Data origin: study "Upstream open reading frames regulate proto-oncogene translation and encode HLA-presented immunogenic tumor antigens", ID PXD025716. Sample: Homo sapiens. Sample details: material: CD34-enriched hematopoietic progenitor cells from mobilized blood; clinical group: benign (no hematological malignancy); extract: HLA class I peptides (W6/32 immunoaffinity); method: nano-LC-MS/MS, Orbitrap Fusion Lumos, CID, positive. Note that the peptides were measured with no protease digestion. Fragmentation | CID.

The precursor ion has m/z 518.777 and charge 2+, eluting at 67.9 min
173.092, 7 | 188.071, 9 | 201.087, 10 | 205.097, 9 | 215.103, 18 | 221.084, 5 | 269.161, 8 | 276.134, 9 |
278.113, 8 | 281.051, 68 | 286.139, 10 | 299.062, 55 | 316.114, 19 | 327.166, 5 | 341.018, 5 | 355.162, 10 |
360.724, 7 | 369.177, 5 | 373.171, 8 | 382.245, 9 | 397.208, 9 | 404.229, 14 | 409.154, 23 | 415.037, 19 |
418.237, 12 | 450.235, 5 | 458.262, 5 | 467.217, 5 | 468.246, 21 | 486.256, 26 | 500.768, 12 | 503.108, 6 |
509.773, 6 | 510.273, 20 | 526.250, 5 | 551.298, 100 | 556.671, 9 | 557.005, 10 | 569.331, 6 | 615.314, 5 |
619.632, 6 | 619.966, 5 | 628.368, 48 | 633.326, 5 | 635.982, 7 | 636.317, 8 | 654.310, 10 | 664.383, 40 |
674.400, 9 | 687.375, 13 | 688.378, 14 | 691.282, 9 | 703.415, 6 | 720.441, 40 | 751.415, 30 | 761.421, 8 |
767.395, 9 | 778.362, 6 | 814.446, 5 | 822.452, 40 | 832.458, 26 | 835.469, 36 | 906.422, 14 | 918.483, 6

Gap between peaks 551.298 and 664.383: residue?
Delta = 113.085; match: leucine or isoleucine (L/I) (residue mass 113.084).

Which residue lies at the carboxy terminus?
It is tryptophan (W).

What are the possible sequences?
VDASIFKAW, probability 99%

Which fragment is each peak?
205.097 [y1+]; 215.103 [b2+]; 276.134 [y2+]; 286.139 [b3+]; 355.162 [b4-H2O+]; 373.171 [b4+]; 404.229 [y3+]; 458.262 [a5+]; 468.246 [b5-H2O+]; 486.256 [b5+]; 509.773 [prec-H2O++]; 551.298 [y4+]; 615.314 [b6-H2O+]; 633.326 [b6+]; 664.383 [y5+]; 751.415 [y6+]; 761.421 [b7+]; 814.446 [b8-H2O+]; 822.452 [y7+]; 832.458 [b8+]
Further peaks fit a co-eluting peptide: AEDPLGAIHL/2 at m/z 518.28, with 201.087 [b2+]; 269.161 [y2+]; 316.114 [b3+]; 382.245 [y3+]; 526.250 [b5+]; 654.310 [b7+]; 720.441 [y7+]; 767.395 [b8+]; 835.469 [y8+]